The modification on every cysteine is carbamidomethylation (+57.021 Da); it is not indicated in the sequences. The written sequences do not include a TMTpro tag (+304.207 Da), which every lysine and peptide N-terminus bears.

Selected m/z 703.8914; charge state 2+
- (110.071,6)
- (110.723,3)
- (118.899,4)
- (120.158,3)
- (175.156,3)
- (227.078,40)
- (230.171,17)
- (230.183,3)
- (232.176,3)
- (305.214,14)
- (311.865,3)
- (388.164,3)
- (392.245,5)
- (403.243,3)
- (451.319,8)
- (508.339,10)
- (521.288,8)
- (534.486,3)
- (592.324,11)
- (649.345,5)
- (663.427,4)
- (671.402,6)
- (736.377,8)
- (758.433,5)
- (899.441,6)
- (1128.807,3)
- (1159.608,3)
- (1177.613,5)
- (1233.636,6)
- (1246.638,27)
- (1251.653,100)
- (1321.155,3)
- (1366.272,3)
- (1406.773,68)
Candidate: SEAGSYGK, 99%
Mods: only the fixed ones
Theoretical neutral mass: 1405.7698 Da
Bond coverage: 7 of 7
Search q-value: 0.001
Measured neutral mass: 1405.768 Da
Explained peaks: 1406.773 precursor; 305.214 intact tag; 592.324 b3; 508.339 y2; 451.319 y1; 736.377 b5; 521.288 b2; 899.441 b6; 671.402 y3; 649.345 b4; 392.245 b1; 758.433 y4

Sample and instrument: Enzyme used for proteolysis: trypsin. The measurements were made on Orbitrap Exploris 480. The peak lists were processed by MaxQuant, which moves fragments of known charge to their 1+ m/z.